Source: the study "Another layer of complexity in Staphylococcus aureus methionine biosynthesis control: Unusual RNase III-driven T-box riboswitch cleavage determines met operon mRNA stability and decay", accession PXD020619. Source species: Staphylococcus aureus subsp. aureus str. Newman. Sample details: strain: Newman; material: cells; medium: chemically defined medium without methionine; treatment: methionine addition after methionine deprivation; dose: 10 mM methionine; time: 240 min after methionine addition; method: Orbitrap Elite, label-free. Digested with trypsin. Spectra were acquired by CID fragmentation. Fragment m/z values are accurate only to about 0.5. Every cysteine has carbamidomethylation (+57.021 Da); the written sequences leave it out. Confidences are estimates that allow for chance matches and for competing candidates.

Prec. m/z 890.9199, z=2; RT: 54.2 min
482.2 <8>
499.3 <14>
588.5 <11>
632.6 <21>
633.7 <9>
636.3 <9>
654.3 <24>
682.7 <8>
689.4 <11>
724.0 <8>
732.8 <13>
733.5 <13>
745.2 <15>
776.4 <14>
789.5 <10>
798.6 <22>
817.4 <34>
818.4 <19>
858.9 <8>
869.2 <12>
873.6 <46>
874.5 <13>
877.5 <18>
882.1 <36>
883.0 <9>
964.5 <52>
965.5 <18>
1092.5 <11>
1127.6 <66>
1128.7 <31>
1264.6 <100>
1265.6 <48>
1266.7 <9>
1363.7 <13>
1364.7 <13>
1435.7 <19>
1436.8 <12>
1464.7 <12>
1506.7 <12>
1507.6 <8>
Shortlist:
* NAMTVHYSGMTLEAQK (99%)
Modified residues: none | Theoretical neutral mass: 1779.8284 Da | Cleavages seen: 10 of 15 | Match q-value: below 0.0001 | Organism: Staphylococcus aureus
Fragment assignments:
482.2 <8> <?>
499.3 <14> <b5-H2O>
588.5 <11> <y5 or b11-H2O²⁺>
632.6 <21> <?>
633.7 <9> <?>
636.3 <9> <b6-H2O>
654.3 <24> <b6>
682.7 <8> <y12²⁺>
689.4 <11> <y6>
724.0 <8> <y13-H2O²⁺>
732.8 <13> <y13²⁺>
733.5 <13> <?>
745.2 <15> <?>
776.4 <14> <?>
789.5 <10> <y14-H2O²⁺ or a7>
798.6 <22> <y14²⁺>
817.4 <34> <b7>
818.4 <19> <b7 13C>
858.9 <8> <?>
869.2 <12> <?>
873.6 <46> <?>
874.5 <13> <?>
877.5 <18> <y8>
882.1 <36> <precursor-H2O²⁺>
883.0 <9> <?>
964.5 <52> <y9>
965.5 <18> <y9 13C>
1092.5 <11> <b10>
1127.6 <66> <y10>
1128.7 <31> <y10 13C>
1264.6 <100> <y11>
1265.6 <48> <y11 13C>
1266.7 <9> <?>
1363.7 <13> <y12>
1364.7 <13> <y12 13C>
1435.7 <19> <b13>
1436.8 <12> <b13 13C>
1464.7 <12> <y13>
1506.7 <12> <b14>
1507.6 <8> <b14 13C>